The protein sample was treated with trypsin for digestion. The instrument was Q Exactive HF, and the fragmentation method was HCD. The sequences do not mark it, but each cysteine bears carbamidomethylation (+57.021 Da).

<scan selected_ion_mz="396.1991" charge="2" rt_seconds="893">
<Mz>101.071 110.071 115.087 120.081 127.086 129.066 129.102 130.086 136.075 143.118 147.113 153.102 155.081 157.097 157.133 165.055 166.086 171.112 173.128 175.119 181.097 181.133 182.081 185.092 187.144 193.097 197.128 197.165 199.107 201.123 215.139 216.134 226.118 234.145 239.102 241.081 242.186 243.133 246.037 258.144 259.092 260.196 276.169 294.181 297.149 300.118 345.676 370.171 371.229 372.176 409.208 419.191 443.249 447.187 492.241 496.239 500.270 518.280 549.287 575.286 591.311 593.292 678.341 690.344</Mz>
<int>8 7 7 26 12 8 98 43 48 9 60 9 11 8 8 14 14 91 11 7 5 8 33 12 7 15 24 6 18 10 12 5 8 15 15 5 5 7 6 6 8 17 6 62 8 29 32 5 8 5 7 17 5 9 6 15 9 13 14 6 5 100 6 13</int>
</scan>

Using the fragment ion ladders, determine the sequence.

Precursor neutral mass is 790.384 Da (m/z 396.1991, charge state 2+).

y ions in order from the C-terminus, measured from water plus a proton (19.018):
y1 147.113: +128.095 = K
y2 294.181: +147.068 = F
y3 409.208: +115.027 = D
y4 496.239: +87.031 = S
y5 593.292: +97.053 = P
y6 690.344: +97.052 = P
Gap between the last y ion and the whole peptide (MH+): 101.05 = T

Answer: the peptide is TPPSDFK, with calculated mass 790.386 Da.

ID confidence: 99%
Ions assigned:
imm. F 120.081
y1-H2O 129.102
y1-NH3 130.086
y1 147.113
internal-PS-CO 157.097
a2 171.112
b2-H2O 181.097
internal-PS 185.092
b2 199.107
y2-H2O 276.169
y2 294.181
y5²⁺ 297.149
internal-PSD 300.118
y6²⁺ 345.676
y3 409.208
internal-PSDF 447.187
y4 496.239
y5-H2O 575.286
y5 593.292
y6 690.344